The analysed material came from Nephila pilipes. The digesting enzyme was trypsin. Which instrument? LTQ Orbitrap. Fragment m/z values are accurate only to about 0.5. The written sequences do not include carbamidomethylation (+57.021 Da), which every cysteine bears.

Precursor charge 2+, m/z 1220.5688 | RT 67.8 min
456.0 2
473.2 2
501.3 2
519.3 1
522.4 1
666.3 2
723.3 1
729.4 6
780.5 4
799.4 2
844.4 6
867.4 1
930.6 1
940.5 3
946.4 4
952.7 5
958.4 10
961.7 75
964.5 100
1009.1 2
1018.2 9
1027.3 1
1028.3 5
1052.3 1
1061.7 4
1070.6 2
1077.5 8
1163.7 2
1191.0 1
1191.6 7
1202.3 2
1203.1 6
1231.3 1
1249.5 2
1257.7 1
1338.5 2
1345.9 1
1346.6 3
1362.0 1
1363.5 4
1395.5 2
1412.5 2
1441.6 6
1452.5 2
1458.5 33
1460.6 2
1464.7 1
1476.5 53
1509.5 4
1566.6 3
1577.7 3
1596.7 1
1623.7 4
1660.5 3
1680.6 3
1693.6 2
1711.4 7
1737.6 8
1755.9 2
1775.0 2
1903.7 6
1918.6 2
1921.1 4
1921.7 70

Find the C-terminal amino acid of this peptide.
That is lysine (K).

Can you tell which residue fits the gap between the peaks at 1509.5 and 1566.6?
The two peaks differ by 57.1; this matches glycine (G), residue mass 57.0.

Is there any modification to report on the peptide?
The answer is no.

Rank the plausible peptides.
GGGFSIPSGGGGGGGFNIPSGGGSGGGGFK, probability 99%

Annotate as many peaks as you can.
964.5: y12, 961.7: y24++, 1921.7: y24, 1476.5: b18, 1458.5: b18-H2O, 1018.2: y25++, 1077.5: y13, 1737.6: y22, 1191.6: y14, 1903.7: y24-H2O, 1028.3: b14-NH3, 1363.5: b17, 780.5: y10, 1509.5: y18, 946.4: y12-H2O, 1623.7: y20, 1061.7: y26++, 1566.6: y19, 1660.5: b20, 1680.6: y21, 1346.6: b17-NH3, 501.3: b6-H2O, 1395.5: y16, 666.3: y8, 1163.7: y28++, 1452.5: y17, 1249.5: b16

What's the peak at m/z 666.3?
The peak at m/z 666.3 comes from y8, that is, the last 8 residues (GSGGGGFK), charge 1+.

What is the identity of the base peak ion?
Assignment for m/z 964.5: y12, i.e. the last 12 residues (PSGGGSGGGGFK), charge 1+.

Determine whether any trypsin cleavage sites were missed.
The peptide contains none.

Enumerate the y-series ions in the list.
y8, y10, y12, y13, y14, y16, y17, y18, y19, y20, y21, y22, y24, y25, y26 and y28.